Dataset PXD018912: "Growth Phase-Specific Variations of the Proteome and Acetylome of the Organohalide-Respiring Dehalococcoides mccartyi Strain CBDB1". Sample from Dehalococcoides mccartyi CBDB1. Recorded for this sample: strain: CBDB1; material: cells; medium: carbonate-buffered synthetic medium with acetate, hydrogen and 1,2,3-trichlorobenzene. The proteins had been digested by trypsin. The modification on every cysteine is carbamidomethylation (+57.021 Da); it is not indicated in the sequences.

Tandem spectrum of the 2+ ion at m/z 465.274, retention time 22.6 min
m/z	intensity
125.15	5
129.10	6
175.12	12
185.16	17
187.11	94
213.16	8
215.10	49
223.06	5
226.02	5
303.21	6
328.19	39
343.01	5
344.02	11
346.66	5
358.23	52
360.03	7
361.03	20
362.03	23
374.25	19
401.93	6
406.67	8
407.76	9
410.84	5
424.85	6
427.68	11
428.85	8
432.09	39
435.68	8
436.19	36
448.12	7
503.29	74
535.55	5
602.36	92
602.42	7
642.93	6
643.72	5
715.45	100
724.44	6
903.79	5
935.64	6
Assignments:
y6 715.45
a2 187.11
y5 602.36
y4 503.29
y6^2 358.23
b2 215.10
b3 328.19
y3 374.25
VL-28 internal 185.16
y1 175.12
y7^2 407.76
VL internal 213.16
y2 303.21
Proposed peptide: DVLVEAKR, probability 99%
Modified residues: none; Share of listed intensity explained: 68%; Taxon: Dehalococcoides mccartyi; Observed mass: 928.533 Da; Residues the ladder does not order: none